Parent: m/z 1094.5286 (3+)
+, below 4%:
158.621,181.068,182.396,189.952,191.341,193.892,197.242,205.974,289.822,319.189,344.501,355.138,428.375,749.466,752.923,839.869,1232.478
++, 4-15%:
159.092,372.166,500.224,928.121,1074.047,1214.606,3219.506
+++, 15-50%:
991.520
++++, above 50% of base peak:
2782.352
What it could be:
1) GAWGQPADAGVSETTVAESEPHIPSLLSMSTR [low, 60%]
Marked peaks: imm W 159.092 | b4 372.166 | b5 500.224 | y9 991.520 | y23++ 1214.606 | y27 2782.352

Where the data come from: Taxonomy: Mus musculus. Sample conditions: material: RNA pull-down eluate from differentiated neuronal cell lysate; extract: desthiobiotinylated RNA affinity purification. Protease used: trypsin. Which instrument? Q Exactive HF. Multiply charged fragments may be listed at their singly charged m/z, since the data were charge-deconvoluted.